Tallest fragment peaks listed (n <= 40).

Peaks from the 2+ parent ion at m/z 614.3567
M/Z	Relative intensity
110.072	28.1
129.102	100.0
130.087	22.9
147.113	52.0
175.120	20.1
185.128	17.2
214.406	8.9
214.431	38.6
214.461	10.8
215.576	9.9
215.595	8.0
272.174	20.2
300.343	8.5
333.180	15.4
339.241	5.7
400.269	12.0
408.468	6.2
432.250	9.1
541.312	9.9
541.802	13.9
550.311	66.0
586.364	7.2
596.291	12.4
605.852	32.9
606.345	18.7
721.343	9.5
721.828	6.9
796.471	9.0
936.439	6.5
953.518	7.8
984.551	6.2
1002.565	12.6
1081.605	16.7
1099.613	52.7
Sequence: KPLTRAEVGEK
Confidence: 0.99
Other contenders: n/a
Modifications: none | Formula: C53H94N16O17 | Theoretical neutral mass: 1226.6983 Da | Precursor mass error: +0.5 ppm | Intensity explained: 62% | Bonds covered: 6 of 10 | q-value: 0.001 | Measured neutral mass: 1226.699 Da
Assignments: 129.102 y1-H2O, 130.087 y1-NH3, 147.113 y1, 333.180 y3, 339.241 b3, 432.250 y4, 541.312 b10++, 541.802 y10-NH3++, 550.311 y10++, 605.852 prec-NH3++, 796.471 b7, 984.551 y9-H2O, 1002.565 y9, 1081.605 b10, 1099.613 y10

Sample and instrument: Organism(s): Mus musculus. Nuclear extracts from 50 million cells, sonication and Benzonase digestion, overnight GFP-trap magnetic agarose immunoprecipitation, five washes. Conditions of this sample: material: nuclear extract; extract: GFP-trap immunoprecipitate. Proteins were cut into peptides with trypsin. How were the spectra acquired? On Q Exactive HF-X, using HCD.